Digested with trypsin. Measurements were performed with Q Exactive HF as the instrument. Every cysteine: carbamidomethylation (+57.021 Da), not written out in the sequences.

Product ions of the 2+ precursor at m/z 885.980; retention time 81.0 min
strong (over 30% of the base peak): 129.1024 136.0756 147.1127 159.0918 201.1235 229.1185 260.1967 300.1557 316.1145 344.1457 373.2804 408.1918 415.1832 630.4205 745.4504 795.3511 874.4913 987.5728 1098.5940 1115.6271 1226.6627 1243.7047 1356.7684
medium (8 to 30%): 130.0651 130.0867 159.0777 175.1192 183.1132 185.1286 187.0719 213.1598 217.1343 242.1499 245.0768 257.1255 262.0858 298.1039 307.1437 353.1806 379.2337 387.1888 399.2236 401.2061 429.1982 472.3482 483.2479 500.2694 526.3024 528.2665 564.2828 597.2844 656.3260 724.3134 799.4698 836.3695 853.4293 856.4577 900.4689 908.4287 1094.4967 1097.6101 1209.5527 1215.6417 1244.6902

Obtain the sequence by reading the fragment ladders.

The precursor's neutral mass is 1769.945 Da, given m/z 885.980 and charge 2+.

Series: y; read from: C-terminus; start: water plus a proton (19.018):
y1 147.1127: +128.0949 = K
y2 260.1967: +113.0840 = L/I
y3 373.2804: +113.0837 = L/I
y4 472.3482: +99.0678 = V
y6 630.4205: +158.0723 = a mass that would fit A + S, or G + T
y7 745.4504: +115.0299 = D
y8 874.4913: +129.0409 = E
y9 987.5728: +113.0815 = L/I
y10 1115.6271: +128.0543 = Q
y11 1243.7047: +128.0776 = Q
MH+ - last y ion: 527.25 = a gap (residues unknown)

The b ladder begins at 1.007 (a proton) and is read from the N-terminus:
b2 229.1185: +228.1112 = a mass that would fit D + L/I, or E + V, or M + P
b3 344.1457: +115.0272 = D
b4 415.1832: +71.0375 = A
b5 528.2665: +113.0833 = L/I
b6 656.3260: +128.0595 = Q

These singly charged ions give only part of the sequence: {228.1112}DALQQLED{158.0723}VLLK. Leu and Ile weigh the same, so both are written L.

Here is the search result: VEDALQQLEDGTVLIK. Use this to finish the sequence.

228.1112 Da is VE, whose residues add up to 228.111.
158.0723 Da is GT, whose residues add up to 158.069.
Total: 1769.941 Da calculated, 1769.945 Da from the precursor.

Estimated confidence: 0.99
Fragment assignments: y1-H2O (129.1024), y1-NH3 (130.0867), y1 (147.1127), int GT (159.0777), int AL (185.1286), int DA (187.0719), a2 (201.1235), int VL (213.1598), b2 (229.1185), int LQ (242.1499), int ED (245.0768), int QQ (257.1255), y2 (260.1967), int EDA-H2O (298.1039), int DAL (300.1557), int EDA (316.1145), b3 (344.1457), y3 (373.2804), a4 (387.1888), b4 (415.1832), int EDAL (429.1982), y4 (472.3482), a5 (500.2694), b5 (528.2665), y6 (630.4205), b6 (656.3260), y7 (745.4504), y8 (874.4913), y9 (987.5728), y10-H2O (1097.6101), y10-NH3 (1098.5940), y10 (1115.6271), y11-NH3 (1226.6627), y11 (1243.7047), y12 (1356.7684)